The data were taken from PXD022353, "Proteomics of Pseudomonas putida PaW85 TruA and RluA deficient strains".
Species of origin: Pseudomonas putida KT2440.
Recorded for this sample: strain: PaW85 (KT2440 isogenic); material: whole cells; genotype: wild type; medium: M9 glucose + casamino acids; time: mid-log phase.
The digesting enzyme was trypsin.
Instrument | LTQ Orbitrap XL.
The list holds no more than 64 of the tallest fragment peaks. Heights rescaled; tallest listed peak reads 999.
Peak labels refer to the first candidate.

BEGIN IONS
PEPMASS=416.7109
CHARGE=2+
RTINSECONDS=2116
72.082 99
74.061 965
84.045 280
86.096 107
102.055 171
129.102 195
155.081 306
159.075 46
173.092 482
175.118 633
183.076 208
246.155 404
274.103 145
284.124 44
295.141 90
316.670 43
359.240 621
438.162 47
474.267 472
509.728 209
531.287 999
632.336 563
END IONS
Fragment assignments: [(74.061, "imm(T)"), (84.045, "imm(E-H2O)"), (86.096, "imm(L/I)"), (102.055, "a1"), (159.075, "int(TG)"), (173.092, "a2"), (175.118, "y1"), (183.076, "b2-H2O"), (246.155, "y2"), (274.103, "int(TGD)"), (284.124, "b3-H2O"), (316.670, "y6++"), (359.240, "y3"), (474.267, "y4"), (531.287, "y5"), (632.336, "y6")]
Call: EATGDLAR (secure)
Calculated mass: 831.4086 Da
Matched intensity: 87%
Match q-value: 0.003
Protein's organism: Pseudomonas putida
Residues whose order the peaks leave open: E1-A2